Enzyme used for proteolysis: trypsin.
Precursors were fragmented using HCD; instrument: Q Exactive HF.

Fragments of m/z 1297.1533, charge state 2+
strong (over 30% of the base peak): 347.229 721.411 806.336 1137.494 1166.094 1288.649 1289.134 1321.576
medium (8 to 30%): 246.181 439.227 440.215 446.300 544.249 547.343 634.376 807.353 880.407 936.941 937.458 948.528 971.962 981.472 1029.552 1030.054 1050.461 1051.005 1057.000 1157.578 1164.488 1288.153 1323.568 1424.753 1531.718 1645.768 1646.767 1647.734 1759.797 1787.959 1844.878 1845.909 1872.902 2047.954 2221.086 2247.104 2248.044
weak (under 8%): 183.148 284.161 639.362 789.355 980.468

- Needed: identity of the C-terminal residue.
  Lysine, K.

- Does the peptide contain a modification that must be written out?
  Nope.

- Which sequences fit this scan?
  FDGSENRPFSPSPLNNISSTVTVK
Certainty: 99%

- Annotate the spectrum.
  246.18 is y2+, 347.23 is y3+, 446.30 is y4+, 547.34 is y5+, 634.38 is y6+, 721.41 is y7+, 948.53 is y9+, 1787.96 is y17+, 1029.55 is y19++, 1166.09 is y22++, 806.34 is b7+, 1050.46 is b9+, 1137.49 is b10+, 1321.58 is b12+, 1531.72 is b14+, 1645.77 is b15+, 1759.80 is b16+, 880.41 is b16++, 1872.90 is b17+, 936.94 is b17++, 980.47 is b18++, 2247.10 is b21+, 1157.58 is y22-NH3++, 971.96 is b18-NH3++, 1288.15 is precursor-H2O++, 1288.65 is precursor-NH3++, 439.23 is int. PLNN, 1646.77 is b15+ isotope

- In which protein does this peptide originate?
  Telomere-associated protein RIF1 (RIF1, Q5UIP0), residues 1227 to 1250.

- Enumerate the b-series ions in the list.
  b7, b9, b10, b12, b14, b15, b16, b17, b18 and b21.

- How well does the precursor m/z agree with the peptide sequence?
  Calculated m/z: 1297.1483; error: +3.9 ppm.

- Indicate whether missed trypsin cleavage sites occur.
  No, none.